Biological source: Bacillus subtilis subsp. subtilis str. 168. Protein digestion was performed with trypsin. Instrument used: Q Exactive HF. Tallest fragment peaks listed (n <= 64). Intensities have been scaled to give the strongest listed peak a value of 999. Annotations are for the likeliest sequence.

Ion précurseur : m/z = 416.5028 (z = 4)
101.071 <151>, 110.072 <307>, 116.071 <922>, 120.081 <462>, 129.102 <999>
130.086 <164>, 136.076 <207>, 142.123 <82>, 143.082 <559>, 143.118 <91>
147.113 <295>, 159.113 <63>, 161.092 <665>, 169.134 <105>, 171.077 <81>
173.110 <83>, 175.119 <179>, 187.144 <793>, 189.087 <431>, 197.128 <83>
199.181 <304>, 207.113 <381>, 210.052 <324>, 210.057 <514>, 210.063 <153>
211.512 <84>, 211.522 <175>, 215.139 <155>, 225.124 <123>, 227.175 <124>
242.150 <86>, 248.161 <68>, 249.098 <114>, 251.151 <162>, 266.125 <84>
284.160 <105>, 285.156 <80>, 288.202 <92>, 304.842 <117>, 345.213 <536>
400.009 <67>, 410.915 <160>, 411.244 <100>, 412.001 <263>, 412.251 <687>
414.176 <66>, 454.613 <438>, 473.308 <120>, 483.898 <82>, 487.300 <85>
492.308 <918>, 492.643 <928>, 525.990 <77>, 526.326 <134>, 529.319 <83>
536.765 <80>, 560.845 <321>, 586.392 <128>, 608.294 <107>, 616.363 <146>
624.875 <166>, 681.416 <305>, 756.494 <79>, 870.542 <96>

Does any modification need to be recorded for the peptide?
Negative.

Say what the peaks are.
ion	m/z
imm(Q)	101.07
imm(H)	110.07
y2-17(2+)	116.07
y1-18	129.10
y1-17	130.09
y1	147.11
a2	161.09
b2-18	171.08
y3(2+)	173.11
TL-28 internal	187.14
b2	189.09
TL-18 internal	197.13
LL-28 internal	199.18
TL internal	215.14
LL internal	227.18
LQ internal	242.15
y2	248.16
HL internal	251.15
QH internal	266.13
b3-18	284.16
LNG internal	285.16
y3	345.21
precursor-18(4+)	412.00
precursor-17(4+)	412.25
y12(3+)	454.61
y4	473.31
y14(3+)	525.99
y14(3+) 13C	526.33
y10(2+)	560.85
y5	586.39
y11-17(2+)	616.36
y11(2+)	624.88
y12(2+)	681.42
y7	756.49
y8	870.54

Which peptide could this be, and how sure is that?
- STLLQHLNGLLKPTK (secure, 99%)

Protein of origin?
Energy-coupling factor transporter ATP-binding protein EcfA2 (ecfAB, P70970), residues 34 to 48.